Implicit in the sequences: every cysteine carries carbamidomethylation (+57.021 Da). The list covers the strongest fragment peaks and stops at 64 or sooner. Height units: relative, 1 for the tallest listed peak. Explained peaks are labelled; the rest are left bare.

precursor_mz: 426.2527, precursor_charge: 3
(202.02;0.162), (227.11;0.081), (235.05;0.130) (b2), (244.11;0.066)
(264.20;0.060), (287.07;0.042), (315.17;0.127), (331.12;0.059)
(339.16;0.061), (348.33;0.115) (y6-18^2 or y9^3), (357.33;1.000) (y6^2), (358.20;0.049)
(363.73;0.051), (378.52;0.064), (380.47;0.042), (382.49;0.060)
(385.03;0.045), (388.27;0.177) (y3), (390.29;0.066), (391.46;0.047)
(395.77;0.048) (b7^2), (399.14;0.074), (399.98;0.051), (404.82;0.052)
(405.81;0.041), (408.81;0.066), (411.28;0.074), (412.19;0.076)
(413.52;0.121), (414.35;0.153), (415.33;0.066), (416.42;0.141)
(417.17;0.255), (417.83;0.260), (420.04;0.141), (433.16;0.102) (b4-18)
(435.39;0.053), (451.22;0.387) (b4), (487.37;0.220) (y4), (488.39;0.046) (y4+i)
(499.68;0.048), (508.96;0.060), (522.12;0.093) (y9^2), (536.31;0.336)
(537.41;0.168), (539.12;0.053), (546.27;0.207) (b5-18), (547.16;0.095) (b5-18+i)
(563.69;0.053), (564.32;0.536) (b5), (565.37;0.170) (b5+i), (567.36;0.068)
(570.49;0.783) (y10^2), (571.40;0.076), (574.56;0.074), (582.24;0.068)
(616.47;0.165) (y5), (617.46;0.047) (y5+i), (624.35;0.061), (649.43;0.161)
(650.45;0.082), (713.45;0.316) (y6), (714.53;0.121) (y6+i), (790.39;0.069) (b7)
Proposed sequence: HPSEIPEVLKK (confidence 75%); HPSEIPEVIKK (confidence 20%)
Leucine and isoleucine cannot be told apart here.
Observed mass: 1275.736 Da

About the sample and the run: Conditions of this sample: organism: Azotobacter chroococcum; strain: NCIMB 8003; material: cells. Proteolytic enzyme: trypsin. Which instrument and fragmentation? Orbitrap Fusion and CID. MS2 resolution: low (0.5 m/z tolerance).